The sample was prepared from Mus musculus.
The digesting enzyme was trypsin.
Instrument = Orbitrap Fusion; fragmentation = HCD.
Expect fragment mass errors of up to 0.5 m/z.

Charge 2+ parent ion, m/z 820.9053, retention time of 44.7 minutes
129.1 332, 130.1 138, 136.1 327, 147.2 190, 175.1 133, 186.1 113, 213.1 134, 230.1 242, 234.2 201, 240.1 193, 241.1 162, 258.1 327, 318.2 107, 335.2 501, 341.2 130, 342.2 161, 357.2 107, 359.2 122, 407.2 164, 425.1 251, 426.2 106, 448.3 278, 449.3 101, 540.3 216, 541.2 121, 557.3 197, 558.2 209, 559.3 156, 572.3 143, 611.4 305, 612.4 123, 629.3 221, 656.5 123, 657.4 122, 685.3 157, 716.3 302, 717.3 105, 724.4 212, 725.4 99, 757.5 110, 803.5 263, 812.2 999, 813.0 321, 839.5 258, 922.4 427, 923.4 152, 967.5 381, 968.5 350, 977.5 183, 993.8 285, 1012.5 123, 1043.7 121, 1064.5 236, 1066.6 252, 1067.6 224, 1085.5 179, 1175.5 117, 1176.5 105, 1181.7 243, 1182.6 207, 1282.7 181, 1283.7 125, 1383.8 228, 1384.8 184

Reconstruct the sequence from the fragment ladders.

At charge 2+, a precursor m/z of 820.9053 gives a neutral mass of 1639.796 Da.

The y ladder begins at 19.018 (water plus a proton) and is read from the C-terminus:
y1 147.2: +128.2 = K/Q
y2 234.2: +87.0 = S
y3 335.2: +101.0 = T
y4 448.3: +113.1 = L/I
y5 611.4: +163.1 = Y
y6 724.4: +113.0 = L/I
y7 839.5: +115.1 = D
y8 967.5: +128.0 = K/Q
y9 1066.6: +99.1 = V
y10 1181.7: +115.1 = D
y11 1282.7: +101.0 = T
y12 1383.8: +101.1 = T
From the final y ion to the full peptide (MH+): 257.0 = possibly A + W, or E + K/Q, or R + T

Starting from a proton (1.007), the b series reads from the N-terminus:
b2 258.1: +257.1 = possibly A + W, or E + K/Q, or R + T
b3 359.2: +101.1 = T

That gives [gap 257.1]TTDV(K/Q)DLYLTS(K/Q); these steps do not settle the rest. L is written for L/I.

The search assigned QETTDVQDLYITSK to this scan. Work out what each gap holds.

QE accounts for the 257.1 gap (calc. 257.101).
Its calculated mass is 1639.794 Da, and the precursor gives 1639.796.

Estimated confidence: very high
Peak assignments:
147.2  y1
234.2  y2
335.2  y3
448.3  y4
611.4  y5
724.4  y6
839.5  y7
967.5  y8
1066.6  y9
1181.7  y10
1282.7  y11
1383.8  y12
258.1  b2
359.2  b3
129.1  y1-H2O
318.2  y3-NH3
240.1  b2-H2O
341.2  b3-H2O
342.2  b3-NH3
557.3  b5-H2O
558.2  b5-NH3
1012.5  b9-H2O
1175.5  b10-H2O
230.1  a2
812.2  prec-H2O++
136.1  Imm-Y
449.3  y4 M+1
612.4  y5 M+1
725.4  y6 M+1
1182.6  y10 M+1
1283.7  y11 M+1
1384.8  y12 M+1